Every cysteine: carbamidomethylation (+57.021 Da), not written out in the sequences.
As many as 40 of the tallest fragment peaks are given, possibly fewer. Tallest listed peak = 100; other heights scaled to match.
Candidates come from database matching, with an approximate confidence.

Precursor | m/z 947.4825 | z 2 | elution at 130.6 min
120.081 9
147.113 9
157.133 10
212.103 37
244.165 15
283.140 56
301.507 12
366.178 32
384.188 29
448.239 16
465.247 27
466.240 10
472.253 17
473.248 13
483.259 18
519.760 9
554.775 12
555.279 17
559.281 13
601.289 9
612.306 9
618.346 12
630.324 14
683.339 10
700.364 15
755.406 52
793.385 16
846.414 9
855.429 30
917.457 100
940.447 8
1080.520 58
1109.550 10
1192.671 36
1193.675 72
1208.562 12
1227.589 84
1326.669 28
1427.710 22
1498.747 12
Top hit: AIPNATVFYPSDAVATEK
Probability correct: 0.99
Chemical formula: C86H132N20O28
Calculated mass: 1892.9520 Da
Source protein: Transketolase (TKT, F1P1A5)
Species: Gallus gallus
Observed mass: 1892.950 Da
Ion assignments: {"y9": 917.457, "y11": 1227.589, "y10": 1080.520, "internal PNA": 283.140, "internal PN": 212.103, "y16^2": 855.429, "internal PNAT": 384.188, "y12": 1326.669, "y13": 1427.710, "internal PNATV": 483.259, "y4": 448.239, "internal PNATVF": 630.324, "y6": 618.346, "y14": 1498.747, "a2": 157.133, "y16-H2O^2": 846.414, "Imm-F": 120.081, "y1": 147.113}

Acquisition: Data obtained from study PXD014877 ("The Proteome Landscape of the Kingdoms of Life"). Conditions of this sample: organism: Gallus gallus; fraction: high-pH fraction 7. The protease used was trypsin. MS instrument: Q Exactive | fragmentation: HCD.